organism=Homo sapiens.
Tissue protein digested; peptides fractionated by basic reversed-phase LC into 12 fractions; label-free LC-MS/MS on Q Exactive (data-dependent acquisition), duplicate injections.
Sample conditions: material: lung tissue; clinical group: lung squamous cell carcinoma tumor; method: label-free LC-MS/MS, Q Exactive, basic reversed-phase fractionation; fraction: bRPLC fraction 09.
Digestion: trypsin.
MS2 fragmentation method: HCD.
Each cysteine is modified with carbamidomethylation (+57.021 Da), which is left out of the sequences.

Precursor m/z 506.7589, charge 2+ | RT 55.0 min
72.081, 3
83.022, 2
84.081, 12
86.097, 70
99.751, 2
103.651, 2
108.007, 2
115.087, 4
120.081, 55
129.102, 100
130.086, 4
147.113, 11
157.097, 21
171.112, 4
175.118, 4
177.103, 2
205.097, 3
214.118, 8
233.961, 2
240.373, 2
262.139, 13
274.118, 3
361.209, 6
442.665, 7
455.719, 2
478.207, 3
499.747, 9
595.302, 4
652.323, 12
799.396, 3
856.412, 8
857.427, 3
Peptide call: (+43.01)-LGFGSFVDK
How sure: likely
Other possibilities: (+43.01)-IGFGSFVDK (unlikely)
I/L variants: identical fragment masses.
Measured neutral mass: 1011.503 Da
Annotation (top candidate): 147.113: y1 +K, 262.139: y2 +D, 361.209: y3 +V, 595.302: y5 +SF, 652.323: y6 +G, 799.396: y7 +F, 856.412: y8 +G, 157.097: b1 +(+43.01)-L, 214.118: b2 +G, 130.086: y1-NH3, 129.102: a1, 177.103: int. GF-CO, 205.097: int. GF, 72.081: imm(V), 84.081: imm(K-NH3), 86.097: imm(L/I), 120.081: imm(F)